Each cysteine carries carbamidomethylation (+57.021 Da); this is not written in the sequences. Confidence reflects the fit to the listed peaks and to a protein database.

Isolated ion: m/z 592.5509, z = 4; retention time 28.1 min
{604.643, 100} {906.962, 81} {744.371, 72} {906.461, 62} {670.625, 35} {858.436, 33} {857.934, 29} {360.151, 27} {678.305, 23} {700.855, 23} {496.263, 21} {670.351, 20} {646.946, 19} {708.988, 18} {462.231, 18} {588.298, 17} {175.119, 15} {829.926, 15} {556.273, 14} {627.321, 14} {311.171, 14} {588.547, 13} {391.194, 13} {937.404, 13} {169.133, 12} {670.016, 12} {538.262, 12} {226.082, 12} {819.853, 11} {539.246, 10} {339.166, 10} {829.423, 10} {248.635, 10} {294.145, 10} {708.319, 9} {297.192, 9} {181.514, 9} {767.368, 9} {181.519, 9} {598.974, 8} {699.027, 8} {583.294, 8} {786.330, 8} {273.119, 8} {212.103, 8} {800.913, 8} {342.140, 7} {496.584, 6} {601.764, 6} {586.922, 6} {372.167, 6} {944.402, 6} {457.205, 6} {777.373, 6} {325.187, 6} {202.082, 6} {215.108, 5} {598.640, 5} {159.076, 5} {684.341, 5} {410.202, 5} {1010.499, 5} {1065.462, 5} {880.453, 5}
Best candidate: TGNSPVPGGLSFSRPGTATSPSHR
Chance of being right: 0.99
Mods: none; Elemental formula: C100H159N33O34; Theoretical neutral mass: 2366.1727 Da; Explained intensity: 71%; Bonds covered: 16 of 23; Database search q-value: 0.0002; Protein match: Uncharacterized protein (CHLRE_08g369250v5, A0A2K3DH26); Residues: 62-85; Measured neutral mass: 2366.174 Da; Residues the ladder does not order: T1-G2, S13-R14, P15-A18, P21-H23
Explained peaks: y1 175.119 | y4 496.263 | y4++ 248.635 | y5 583.294 | y6 684.341 | y10 1010.499 | y12++ 627.321 | y13++ 700.855 | y14++ 744.371 | y14+++ 496.584 | y15++ 800.913 | y16++ 829.423 | y17++ 857.934 | y18++ 906.461 | y18+++ 604.643 | y20+++ 670.016 | y21+++ 699.027 | b2 159.076 | b3 273.119 | b4 360.151 | b5 457.205 | b6 556.273 | b9 767.368 | b10 880.453 | b4-H2O 342.140 | b6-H2O 538.262 | b6-NH3 539.246 | prec-NH3++++ 588.298 | int(NS) 202.082 | int(PGG) 212.103 | int(VPGG) 311.171 | int(PGGL) 325.187 | prec-NH3++++ 13C 588.547 | y20+++ 13C 670.351 | y16++ 13C 829.926 | y17++ 13C 858.436 | y18++ 13C 906.962
Probably mixed in: ENIAYHMAYAHQCVSEASER, 4+, precursor 592.26. Ions: y3 391.194 | y4 462.231 | y6 678.305 | y7 777.373 | y8 937.404 | y9 1065.462

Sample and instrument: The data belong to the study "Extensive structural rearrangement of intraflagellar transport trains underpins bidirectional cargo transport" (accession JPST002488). Source species: Chlamydomonas reinhardtii. Conditions of this sample: strain: CC-4422 (dhc1b-3, mt+); genotype: dhc1b-3 temperature-sensitive dynein-2 heavy chain mutant; material: cilia; treatment: 34 °C for 10 hours, in situ DSSO cross-linking; medium: Tris-acetate-phosphate (TAP); extract: DSSO cross-linked peptides, size exclusion chromatography fraction; fraction: SEC C4. The proteins had been digested by trypsin. These spectra were measured on Orbitrap Eclipse.